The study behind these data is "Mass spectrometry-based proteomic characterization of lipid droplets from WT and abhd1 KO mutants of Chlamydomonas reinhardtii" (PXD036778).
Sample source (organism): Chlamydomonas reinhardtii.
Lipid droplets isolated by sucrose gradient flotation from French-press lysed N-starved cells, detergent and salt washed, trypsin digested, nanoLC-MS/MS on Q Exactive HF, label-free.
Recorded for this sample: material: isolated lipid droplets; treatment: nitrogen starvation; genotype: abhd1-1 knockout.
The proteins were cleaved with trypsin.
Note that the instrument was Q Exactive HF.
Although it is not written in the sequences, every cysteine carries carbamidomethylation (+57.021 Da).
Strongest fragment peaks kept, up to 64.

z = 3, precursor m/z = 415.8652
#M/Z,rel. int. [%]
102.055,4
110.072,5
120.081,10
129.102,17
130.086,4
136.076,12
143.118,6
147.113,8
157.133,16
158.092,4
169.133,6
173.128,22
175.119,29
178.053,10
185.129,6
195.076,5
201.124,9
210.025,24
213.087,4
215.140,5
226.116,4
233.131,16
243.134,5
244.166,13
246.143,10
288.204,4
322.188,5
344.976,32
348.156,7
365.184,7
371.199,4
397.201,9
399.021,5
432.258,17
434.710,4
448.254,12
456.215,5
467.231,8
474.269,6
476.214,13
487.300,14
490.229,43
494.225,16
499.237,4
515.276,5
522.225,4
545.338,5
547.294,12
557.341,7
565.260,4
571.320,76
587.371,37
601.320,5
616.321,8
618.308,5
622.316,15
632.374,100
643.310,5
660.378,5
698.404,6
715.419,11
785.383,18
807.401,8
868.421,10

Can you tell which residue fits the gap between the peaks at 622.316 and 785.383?
Subtraction gives 163.067, which matches the residue mass of tyrosine (Y) (163.063).

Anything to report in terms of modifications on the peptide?
Yes. The peptide carries the following: oxidation on M4 and dioxidation on W8.

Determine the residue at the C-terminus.
Lysine, symbol K.

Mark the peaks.
y_1 at 147.113, y_2 at 365.184, y_3 at 494.225, y_4 at 622.316, y_5 at 785.383, b_2 at 185.129, y_1-H2O at 129.102, y_1-NH3 at 130.086, y_2-NH3 at 348.156, y_3-H2O at 476.214, y_6-CH4SO at 868.421, y_7-H2O++ at 522.225, a_2 at 157.133, imm. E at 102.055, imm. Y at 136.076

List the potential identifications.
ALEM(ox)YKEW(diox)K
Probability: 90%

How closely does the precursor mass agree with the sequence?
The theoretical m/z is 415.8655, which gives an error of -0.8 ppm.

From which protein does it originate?
Uncharacterized protein (CHLRE_09g395350v5, A0A2K3DD83), residues 93 to 101.